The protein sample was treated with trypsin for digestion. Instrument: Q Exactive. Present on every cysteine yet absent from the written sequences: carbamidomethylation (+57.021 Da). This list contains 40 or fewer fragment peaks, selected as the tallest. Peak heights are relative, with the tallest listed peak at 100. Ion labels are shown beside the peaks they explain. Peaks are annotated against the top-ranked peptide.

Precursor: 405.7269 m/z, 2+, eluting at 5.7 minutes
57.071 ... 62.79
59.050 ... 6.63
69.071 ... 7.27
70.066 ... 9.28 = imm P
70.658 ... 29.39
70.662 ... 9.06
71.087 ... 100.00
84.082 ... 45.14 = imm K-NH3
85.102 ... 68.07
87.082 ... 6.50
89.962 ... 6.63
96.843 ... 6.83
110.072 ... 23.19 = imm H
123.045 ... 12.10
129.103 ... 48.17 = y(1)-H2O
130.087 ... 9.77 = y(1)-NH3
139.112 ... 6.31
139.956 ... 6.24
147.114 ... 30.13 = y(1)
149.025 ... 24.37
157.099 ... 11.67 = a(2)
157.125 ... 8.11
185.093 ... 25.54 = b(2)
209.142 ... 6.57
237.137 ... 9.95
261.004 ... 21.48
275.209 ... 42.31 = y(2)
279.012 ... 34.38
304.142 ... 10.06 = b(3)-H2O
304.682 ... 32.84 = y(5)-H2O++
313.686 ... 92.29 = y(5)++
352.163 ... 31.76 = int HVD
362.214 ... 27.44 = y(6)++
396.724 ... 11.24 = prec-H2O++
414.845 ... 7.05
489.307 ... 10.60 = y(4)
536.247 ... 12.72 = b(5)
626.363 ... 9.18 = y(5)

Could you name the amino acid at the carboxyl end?
Lysine, written K.

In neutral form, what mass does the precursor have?
Result 809.439 Da; calc: (m/z − 1.00728) × 2.

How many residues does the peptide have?
7 amino acid residues.

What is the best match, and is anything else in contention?
SPHVDKK - near certain

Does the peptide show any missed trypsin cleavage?
Missed after K6; count 1.

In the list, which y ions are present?
y1, y2, y4, y5 and y6.

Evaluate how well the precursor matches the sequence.
Error -0.4 ppm vs. calculated m/z 405.7271.

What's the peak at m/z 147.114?
The peak at m/z 147.114 belongs to y(1), i.e. the last residue (K), charge 1+.